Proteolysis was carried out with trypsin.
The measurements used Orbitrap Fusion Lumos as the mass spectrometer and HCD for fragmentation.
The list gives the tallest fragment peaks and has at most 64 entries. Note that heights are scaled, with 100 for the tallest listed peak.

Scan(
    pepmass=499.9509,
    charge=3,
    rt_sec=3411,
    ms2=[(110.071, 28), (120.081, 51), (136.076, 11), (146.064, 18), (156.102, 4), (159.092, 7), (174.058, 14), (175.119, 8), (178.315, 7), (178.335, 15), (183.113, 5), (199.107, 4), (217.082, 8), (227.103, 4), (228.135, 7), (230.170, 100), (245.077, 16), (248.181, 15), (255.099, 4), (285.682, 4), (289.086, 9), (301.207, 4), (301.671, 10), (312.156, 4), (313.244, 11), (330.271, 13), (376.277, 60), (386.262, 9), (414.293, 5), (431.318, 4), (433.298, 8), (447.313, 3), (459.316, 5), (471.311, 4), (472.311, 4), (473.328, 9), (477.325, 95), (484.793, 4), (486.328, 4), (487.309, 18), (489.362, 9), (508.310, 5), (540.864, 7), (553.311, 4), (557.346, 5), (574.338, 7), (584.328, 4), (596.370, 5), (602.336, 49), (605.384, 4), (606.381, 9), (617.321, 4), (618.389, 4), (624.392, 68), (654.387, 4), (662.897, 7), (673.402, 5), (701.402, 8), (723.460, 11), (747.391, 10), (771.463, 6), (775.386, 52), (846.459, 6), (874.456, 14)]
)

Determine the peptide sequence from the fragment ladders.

Precursor at m/z 499.9509 and 3+, hence neutral mass 1496.831 Da.

The y ions, taken from the C-terminus, build up from water plus a proton (19.018):
y1 376.277: +357.259 = K(+229.16)
y2 477.325: +101.048 = T
y3 624.392: +147.067 = F
y4 723.460: +99.068 = V
What remains between the final y ion and the whole peptide (MH+)? 774.38 = a gap, left open

Reading the b ions from the N-terminus, with a proton (1.007) as the start:
b1 174.058: +173.051 = M with the terminal +42.01
b2 289.086: +115.028 = D
b4 775.386: +486.300 = a gap consistent with E + K(+229.16)
b5 874.456: +99.070 = V
Step from the final b ion to the whole peptide (MH+ - H2O): 605.37 = a gap, left open

Putting the steps together: (+42.01)-MD(486.300 Da)VFTK(+229.16). This is not a full sequence.

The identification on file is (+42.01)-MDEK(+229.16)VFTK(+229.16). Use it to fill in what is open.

486.300 Da is EK(+229.16), whose residues add up to 486.300.
The peptide's calculated mass is 1496.831 Da.

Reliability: confident
Fragment ions: 120.081 [imm F], 146.064 [a1], 174.058 [b1], 217.082 [int. DE-CO], 230.170 [cleaved tag], 245.077 [int. DE], 289.086 [b2], 376.277 [y1], 459.316 [y2-H2O], 477.325 [y2], 487.309 [int. EK(+229.16)], 540.864 [y5^2+], 584.328 [int. DEK(+229.16)-H2O], 602.336 [int. DEK(+229.16)], 605.384 [y6^2+], 606.381 [y3-H2O], 624.392 [y3], 654.387 [y7-NH3^2+], 662.897 [y7^2+], 701.402 [int. DEK(+229.16)V], 723.460 [y4], 747.391 [a4], 775.386 [b4], 846.459 [a5], 874.456 [b5]